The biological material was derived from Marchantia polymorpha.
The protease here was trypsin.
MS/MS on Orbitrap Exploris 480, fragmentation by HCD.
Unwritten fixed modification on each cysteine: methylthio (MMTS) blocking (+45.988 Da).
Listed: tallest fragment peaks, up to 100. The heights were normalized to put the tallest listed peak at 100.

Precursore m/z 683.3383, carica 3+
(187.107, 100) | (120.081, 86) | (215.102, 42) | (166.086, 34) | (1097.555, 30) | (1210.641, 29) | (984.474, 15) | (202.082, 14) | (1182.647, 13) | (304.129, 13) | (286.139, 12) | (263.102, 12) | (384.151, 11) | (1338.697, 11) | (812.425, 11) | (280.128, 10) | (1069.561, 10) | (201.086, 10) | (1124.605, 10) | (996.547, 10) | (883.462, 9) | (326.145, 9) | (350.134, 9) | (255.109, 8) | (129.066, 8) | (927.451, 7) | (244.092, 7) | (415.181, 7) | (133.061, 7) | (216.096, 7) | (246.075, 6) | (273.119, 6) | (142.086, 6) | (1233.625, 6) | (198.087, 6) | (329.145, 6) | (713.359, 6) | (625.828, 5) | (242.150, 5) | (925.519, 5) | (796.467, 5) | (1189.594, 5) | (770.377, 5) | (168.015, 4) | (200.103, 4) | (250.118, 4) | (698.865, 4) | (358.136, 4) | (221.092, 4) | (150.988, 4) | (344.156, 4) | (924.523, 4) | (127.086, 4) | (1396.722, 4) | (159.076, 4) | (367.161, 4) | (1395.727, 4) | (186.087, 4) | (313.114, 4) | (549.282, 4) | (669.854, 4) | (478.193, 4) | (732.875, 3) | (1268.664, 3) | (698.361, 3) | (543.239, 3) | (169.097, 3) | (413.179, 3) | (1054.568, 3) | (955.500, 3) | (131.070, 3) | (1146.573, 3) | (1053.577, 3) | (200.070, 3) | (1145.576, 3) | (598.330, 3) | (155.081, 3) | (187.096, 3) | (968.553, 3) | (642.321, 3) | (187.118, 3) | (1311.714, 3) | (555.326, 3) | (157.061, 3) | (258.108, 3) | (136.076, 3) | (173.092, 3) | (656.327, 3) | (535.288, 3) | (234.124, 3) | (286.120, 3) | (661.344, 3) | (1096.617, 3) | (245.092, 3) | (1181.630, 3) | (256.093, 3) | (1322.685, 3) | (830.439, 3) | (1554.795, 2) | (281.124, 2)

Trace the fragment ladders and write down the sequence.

For precursor m/z 683.3383 and charge 3+: neutral mass 2046.993 Da.

y-ion series, C-terminus onward, starting at 19.018 (water plus a proton):
y1 166.086: +147.068 = F
y2 280.128: +114.042 = N
y3 367.161: +87.033 = S
From the end of the y ladder to the whole peptide (MH+): 1680.84 = residues left unassigned

b series, N-terminal residue first, counted from a proton (1.007):
b2 215.102: +214.095 = maybe D + V; order not shown
b3 286.139: +71.037 = A
b4 415.181: +129.042 = E
b5 543.239: +128.058 = Q
b6 656.327: +113.088 = L/I
b7 812.425: +156.098 = R
b8 927.451: +115.026 = a gap consistent with D
b9 984.474: +57.023 = G
b10 1097.555: +113.081 = L/I
b11 1210.641: +113.086 = L/I
b12 1338.697: +128.056 = Q
b13 1395.727: +57.030 = G

The complement of y 367.161 lies 286.12 from b 1395.727: residues left unassigned

Together the steps give (214.095 Da)AEQLR(115.026 Da)GLLQG(286.12 Da)SNF, with each open stretch written as its mass. L = Leu or Ile.

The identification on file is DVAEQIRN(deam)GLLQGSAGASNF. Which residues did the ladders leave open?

DV weighs 214.095, for the gap of 214.095.
N(deam) weighs 115.027, for the gap of 115.026.
SAGA weighs 286.128, for the gap of 286.12.
Peptide mass: 2046.997 Da (calculated).

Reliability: confident
Assigned peaks: [(120.081, "imm(F)"), (129.066, "int(AG)"), (159.076, "int(SA)"), (166.086, "y1+"), (173.092, "int(AE-CO)"), (186.087, "int(QG)"), (187.107, "a2+"), (198.087, "int(GSA-H2O)"), (200.103, "int(AGA)"), (201.086, "int(AE)"), (202.082, "int(SN)"), (215.102, "b2+"), (216.096, "int(GSA)"), (242.150, "int(QI)"), (255.109, "int(QGS-H2O)"), (258.108, "int(EQ)"), (263.102, "y2-NH3+"), (273.119, "int(QGS)"), (280.128, "y2+"), (286.139, "b3+"), (329.145, "int(AEQ)"), (344.156, "int(QGSA)"), (350.134, "y3-NH3+"), (367.161, "y3+"), (415.181, "b4+"), (478.193, "y5-NH3+"), (543.239, "b5+"), (549.282, "b10++"), (656.327, "b6+"), (661.344, "b12-NH3++"), (669.854, "b12++"), (698.361, "b13++"), (698.865, "b13++ isotope"), (732.875, "b14-H2O++"), (812.425, "b7+"), (927.451, "b8+"), (984.474, "b9+"), (1069.561, "a10+"), (1097.555, "b10+"), (1182.647, "a11+"), (1210.641, "b11+"), (1338.697, "b12+"), (1395.727, "b13+"), (1396.722, "b13+ isotope")]